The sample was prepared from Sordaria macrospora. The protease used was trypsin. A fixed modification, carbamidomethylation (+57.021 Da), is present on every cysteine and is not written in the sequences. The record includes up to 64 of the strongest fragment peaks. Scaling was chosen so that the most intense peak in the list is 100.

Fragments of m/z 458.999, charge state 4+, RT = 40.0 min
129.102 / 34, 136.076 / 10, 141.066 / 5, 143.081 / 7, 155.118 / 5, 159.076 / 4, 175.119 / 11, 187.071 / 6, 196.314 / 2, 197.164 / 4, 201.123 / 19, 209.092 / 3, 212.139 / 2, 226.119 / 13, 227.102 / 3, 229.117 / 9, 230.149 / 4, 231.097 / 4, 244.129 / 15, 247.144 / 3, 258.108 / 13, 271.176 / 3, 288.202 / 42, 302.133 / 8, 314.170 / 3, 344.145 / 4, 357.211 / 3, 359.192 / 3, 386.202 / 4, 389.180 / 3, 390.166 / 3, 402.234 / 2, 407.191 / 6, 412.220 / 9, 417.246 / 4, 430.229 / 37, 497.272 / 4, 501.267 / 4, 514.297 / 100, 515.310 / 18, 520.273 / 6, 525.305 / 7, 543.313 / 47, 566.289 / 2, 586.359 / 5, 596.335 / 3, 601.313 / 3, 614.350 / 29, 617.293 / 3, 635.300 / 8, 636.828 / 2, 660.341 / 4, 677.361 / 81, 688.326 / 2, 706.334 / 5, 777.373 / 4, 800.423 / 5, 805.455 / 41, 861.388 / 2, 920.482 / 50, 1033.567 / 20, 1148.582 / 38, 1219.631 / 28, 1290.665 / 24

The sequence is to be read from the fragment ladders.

Given a precursor m/z of 458.999 and a charge of 4+, the neutral mass equals 1831.967 Da.

y ladder as read from the C-terminus, with water plus a proton (19.018) as the base:
y1 175.119: +156.101 = R
y2 288.202: +113.083 = L/I
y3 417.246: +129.044 = E
y4 514.297: +97.051 = P
y5 677.361: +163.064 = Y
y6 805.455: +128.094 = K
y7 920.482: +115.027 = D
y8 1033.567: +113.085 = L/I
y? 1219.631: +186.064 = a gap that could be W, or A + D, or E + G
y? 1290.665: +71.034 = A
End of the y ladder to MH+: 542.31 = residues not identified by this step

From the N-terminus, the b series, with one proton (1.007) as its origin:
b2 230.149: +229.142 = a gap that could be K + T
b3 359.192: +129.043 = E
b4 430.229: +71.037 = A
b5 543.313: +113.084 = L/I
b6 614.350: +71.037 = A

So far the sequence reads <229.142>EALA<186.064>LDKYPELR, with masses in place of the unread parts. L is written for L/I.

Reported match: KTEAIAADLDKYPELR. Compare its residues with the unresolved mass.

The gap of 229.142 is KT, calculated 229.143.
The gap of 186.064 is AD, calculated 186.064.
Whole peptide: calculated 1831.968 Da, measured 1831.967.

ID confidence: secure, 99%
Marked peaks:
  175.12 y1 +R
  288.20 y2 +L
  417.25 y3 +E
  514.30 y4 +P
  677.36 y5 +Y
  805.46 y6 +K
  920.48 y7 +D
  1033.57 y8 +L
  1219.63 y10 +AD
  1290.67 y11 +A
  230.15 b2 +KT
  359.19 b3 +E
  430.23 b4 +A
  543.31 b5 +I
  614.35 b6 +A
  660.34 b12++
  271.18 y2-NH3
  497.27 y4-NH3
  566.29 y9-NH3++
  601.31 y10-H2O++
  636.83 y11-H2O++
  212.14 b2-H2O
  412.22 b4-H2O
  525.31 b5-H2O
  596.34 b6-H2O
  402.23 a4
  586.36 a6
  143.08 internal AA
  159.08 internal AD-CO
  187.07 internal AD
  201.12 internal DL-CO
  209.09 internal PE-H2O
  227.10 internal PE
  229.12 internal DL
  231.10 internal TE
  244.13 internal DK
  258.11 internal AAD
  302.13 internal TEA
  314.17 internal EAI
  344.15 internal DLD
  357.21 internal LDK
  390.17 internal YPE
  407.19 internal DKY
  520.27 internal LDKY
  136.08 immonium Y